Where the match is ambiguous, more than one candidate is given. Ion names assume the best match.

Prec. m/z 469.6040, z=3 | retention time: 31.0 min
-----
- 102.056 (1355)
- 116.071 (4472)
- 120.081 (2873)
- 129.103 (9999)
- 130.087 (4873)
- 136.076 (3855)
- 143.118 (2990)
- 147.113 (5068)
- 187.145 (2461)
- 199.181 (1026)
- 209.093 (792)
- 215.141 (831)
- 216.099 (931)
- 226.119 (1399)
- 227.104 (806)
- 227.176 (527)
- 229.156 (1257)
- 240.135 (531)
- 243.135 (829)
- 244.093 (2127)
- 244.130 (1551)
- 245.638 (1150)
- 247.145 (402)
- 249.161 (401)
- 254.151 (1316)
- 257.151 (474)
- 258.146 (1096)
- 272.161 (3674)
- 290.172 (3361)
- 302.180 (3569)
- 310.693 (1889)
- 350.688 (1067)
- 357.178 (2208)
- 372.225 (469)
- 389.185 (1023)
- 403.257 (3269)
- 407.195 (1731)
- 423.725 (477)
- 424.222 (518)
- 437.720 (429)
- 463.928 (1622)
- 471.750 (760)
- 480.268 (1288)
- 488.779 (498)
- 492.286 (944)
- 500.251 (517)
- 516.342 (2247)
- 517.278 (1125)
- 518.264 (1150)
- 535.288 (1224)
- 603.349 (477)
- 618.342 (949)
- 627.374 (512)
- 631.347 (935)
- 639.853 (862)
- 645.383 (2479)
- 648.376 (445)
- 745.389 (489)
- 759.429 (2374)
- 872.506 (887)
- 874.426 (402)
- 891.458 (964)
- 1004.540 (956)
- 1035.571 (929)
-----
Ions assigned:
* 102.056 = E immonium
* 129.103 = y1-H2O
* 130.087 = y1-NH3
* 136.076 = Y immonium
* 147.113 = y1
* 199.181 = int(LL-CO)
* 215.141 = int(EL-CO)
* 216.099 = int(NE-CO)
* 226.119 = b2-H2O
* 227.104 = b2-NH3
* 227.176 = int(LL)
* 229.156 = int(LE[Methyl]-CO)
* 243.135 = int(EL)
* 244.093 = int(NE)
* 244.130 = b2
* 257.151 = int(LE[Methyl])
* 272.161 = y2-H2O
* 290.172 = y2
* 357.178 = int(INE)
* 372.225 = b3
* 403.257 = y3
* 407.195 = int(DKY)
* 437.720 = b7-NH3(2+)
* 463.928 = parent-NH3(3+)
* 516.342 = y4
* 517.278 = b4-H2O
* 518.264 = b4-NH3
* 535.288 = b4
* 627.374 = y5-H2O
* 631.347 = b5-NH3
* 639.853 = y10(2+)
* 645.383 = y5
* 648.376 = b5
* 745.389 = b6-NH3
* 759.429 = y6
* 872.506 = y7
* 874.426 = b7-NH3
* 891.458 = b7
* 1004.540 = b8
* 1035.571 = y8
Plausible peptides: {"KDKYINELLE[Methyl]K": "good, 90%"}
PTMs: methylation on E10
Backbone bonds with an ion: 10 of 10
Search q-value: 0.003
Protein: PH domain-containing protein DDB_G0275795 (DDB_G0275795, Q1ZXL0)
Location: 635-645
Stretches of unproven order: none

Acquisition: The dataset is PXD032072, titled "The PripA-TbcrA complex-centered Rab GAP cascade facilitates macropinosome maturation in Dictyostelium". The sample was sourced from Dictyostelium discoideum. Proteolysis was carried out with trypsin. Instrument and fragmentation method: Q Exactive, HCD.